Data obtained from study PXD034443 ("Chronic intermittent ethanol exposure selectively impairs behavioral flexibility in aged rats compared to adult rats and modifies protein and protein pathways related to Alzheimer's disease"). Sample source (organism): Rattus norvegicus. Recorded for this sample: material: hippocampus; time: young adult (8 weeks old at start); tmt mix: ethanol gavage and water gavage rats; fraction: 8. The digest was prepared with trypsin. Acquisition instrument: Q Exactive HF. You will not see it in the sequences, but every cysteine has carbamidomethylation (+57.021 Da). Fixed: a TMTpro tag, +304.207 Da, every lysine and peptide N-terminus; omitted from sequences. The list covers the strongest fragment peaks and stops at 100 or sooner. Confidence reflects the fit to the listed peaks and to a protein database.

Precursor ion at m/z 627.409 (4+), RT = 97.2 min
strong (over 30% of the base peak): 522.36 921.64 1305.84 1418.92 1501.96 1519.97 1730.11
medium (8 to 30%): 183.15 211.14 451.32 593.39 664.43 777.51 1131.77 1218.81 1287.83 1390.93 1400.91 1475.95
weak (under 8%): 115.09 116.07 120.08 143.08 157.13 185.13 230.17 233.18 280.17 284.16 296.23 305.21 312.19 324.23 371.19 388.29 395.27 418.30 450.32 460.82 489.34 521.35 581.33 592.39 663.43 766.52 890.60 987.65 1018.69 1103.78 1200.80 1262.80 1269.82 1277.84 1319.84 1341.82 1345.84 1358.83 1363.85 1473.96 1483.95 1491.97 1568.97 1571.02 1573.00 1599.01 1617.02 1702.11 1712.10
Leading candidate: IAKPLSSLTPLIAAAK
Estimated confidence: 0.99
PTMs: only the fixed ones; Elemental formula: C98[13C]21H207N21[15N]6O29; Bonds covered: 15 of 15; Protein match: Serine/threonine-protein kinase PAK 1 (Pak1, P35465); Protein positions: 522-537; Organism: Rattus norvegicus; Neutral mass: 2505.607 Da; Stretches of unproven order: none
Matched peaks: 1519.97 -> b(9)+; 1501.96 -> b(9)-H2O+; 1418.92 -> b(8)+; 921.64 -> b(3)+; 1305.84 -> b(7)+; 522.36 -> y(2)+; 1730.11 -> b(11)+; 593.39 -> y(3)+; 664.43 -> y(4)+; 451.32 -> y(1)+; 1287.83 -> b(7)-H2O+; 1131.77 -> b(5)+; 1218.81 -> b(6)+; 211.14 -> internal PL; 183.15 -> internal PL-CO; 1400.91 -> b(8)-H2O+; 1390.93 -> a(8)+; 777.51 -> y(5)+; 1491.97 -> a(9)+; 1599.01 -> b(10)-H2O+; 1702.11 -> a(11)+; 1617.02 -> b(10)+; 1200.80 -> b(6)-H2O+; 324.23 -> internal PLI; 418.30 -> b(1)+; 1018.69 -> b(4)+; 987.65 -> y(7)+; 115.09 -> internal AA-CO; 1712.10 -> b(11)-H2O+; 395.27 -> internal PLIA; 305.21 -> cleaved tag; 143.08 -> internal AA; 1277.84 -> a(7)+; 185.13 -> internal IA; 1103.78 -> a(5)+; 1358.83 -> y(11)-NH3+; 312.19 -> internal LTP; 592.39 -> y(9)-H2O++; 157.13 -> internal IA-CO; 489.34 -> b(2)+; 890.60 -> y(6)+; 1568.97 -> y(13)-NH3+